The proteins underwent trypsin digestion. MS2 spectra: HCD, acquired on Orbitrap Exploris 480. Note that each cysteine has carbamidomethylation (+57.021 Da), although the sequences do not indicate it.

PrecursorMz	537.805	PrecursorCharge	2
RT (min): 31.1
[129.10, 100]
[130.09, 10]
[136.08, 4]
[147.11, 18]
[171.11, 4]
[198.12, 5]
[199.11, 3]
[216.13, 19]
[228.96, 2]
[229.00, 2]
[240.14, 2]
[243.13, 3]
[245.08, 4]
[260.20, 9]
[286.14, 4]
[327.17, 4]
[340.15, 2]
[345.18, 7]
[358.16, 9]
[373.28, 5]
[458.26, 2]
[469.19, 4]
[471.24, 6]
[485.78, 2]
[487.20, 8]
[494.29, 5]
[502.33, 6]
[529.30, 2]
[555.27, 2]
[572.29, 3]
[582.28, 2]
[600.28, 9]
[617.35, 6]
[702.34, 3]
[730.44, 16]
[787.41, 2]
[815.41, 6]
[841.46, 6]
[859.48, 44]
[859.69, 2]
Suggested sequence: SKELDELIK, probability 99%
Modifications: none
Molecular formula: C47H83N11O17
Calculated mass: 1073.5968 Da
Matched intensity: 88%
Bonds covered: 8 of 8
Measured neutral mass: 1073.595 Da
Fragment assignments:
mz,ion
147.11,y1
260.20,y2
373.28,y3
502.33,y4
617.35,y5
730.44,y6
859.48,y7
494.29,y8^2
216.13,b2
345.18,b3
458.26,b4
702.34,b6
815.41,b7
129.10,y1-18
130.09,y1-17
841.46,y7-18
485.78,y8-17^2
198.12,b2-18
199.11,b2-17
327.17,b3-18
529.30,precursor-17^2
243.13,EL internal
245.08,DE internal
340.15,ELD-18 internal
358.16,ELD internal
471.24,LDEL internal
487.20,ELDE internal